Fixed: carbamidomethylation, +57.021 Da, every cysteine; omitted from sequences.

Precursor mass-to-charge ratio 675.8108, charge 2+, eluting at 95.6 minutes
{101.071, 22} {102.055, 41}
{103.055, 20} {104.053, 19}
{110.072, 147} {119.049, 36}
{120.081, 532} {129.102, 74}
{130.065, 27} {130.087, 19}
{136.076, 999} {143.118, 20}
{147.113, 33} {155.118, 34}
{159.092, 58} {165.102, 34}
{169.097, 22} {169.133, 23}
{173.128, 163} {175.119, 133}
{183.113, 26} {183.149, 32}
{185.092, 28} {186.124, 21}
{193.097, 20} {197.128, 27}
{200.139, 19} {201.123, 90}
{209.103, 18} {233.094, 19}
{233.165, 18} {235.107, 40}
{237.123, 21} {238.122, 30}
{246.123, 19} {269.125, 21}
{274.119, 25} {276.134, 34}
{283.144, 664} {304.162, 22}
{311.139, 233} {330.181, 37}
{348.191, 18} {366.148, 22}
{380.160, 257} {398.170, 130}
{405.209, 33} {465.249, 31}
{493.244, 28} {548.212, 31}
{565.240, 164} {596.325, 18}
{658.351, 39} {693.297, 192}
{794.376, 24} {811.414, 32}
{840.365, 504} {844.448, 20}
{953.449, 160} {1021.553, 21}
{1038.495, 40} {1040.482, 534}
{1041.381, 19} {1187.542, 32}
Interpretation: YFSIFQCTER
Match probability: 0.99
Mass error: -0.3 ppm | Bonds covered: 9 of 9 | Source protein: Sushi domain-containing protein (A0A8C4NRY6)
Peaks accounted for: imm(Q) 101.071 | imm(E) 102.055 | imm(F) 120.081 | imm(Y) 136.076 | int(SI-CO) 173.128 | y(1) 175.119 | int(SI-H2O) 183.113 | int(SI) 201.123 | int(FS) 235.107 | int(FQ) 276.134 | a(2) 283.144 | y(2) 304.162 | b(2) 311.139 | int(FSI-H2O) 330.181 | int(FSI) 348.191 | b(3)-H2O 380.160 | b(3) 398.170 | y(3) 405.209 | b(4)-H2O 493.244 | y(4)-NH3 548.212 | y(4) 565.240 | y(5) 693.297 | y(6) 840.365 | y(7) 953.449 | y(8) 1040.482 | y(9) 1187.542

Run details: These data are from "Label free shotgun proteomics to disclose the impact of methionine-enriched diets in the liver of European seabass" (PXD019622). Taxonomy: Dicentrarchus labrax. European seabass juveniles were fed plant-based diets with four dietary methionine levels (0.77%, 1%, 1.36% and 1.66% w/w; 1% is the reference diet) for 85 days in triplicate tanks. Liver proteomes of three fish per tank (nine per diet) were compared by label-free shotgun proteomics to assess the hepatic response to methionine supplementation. Sample conditions: material: liver; time: 85 days of feeding. The peptides come from proteins digested with trypsin. The mass spectrometer used for acquisition was Q Exactive.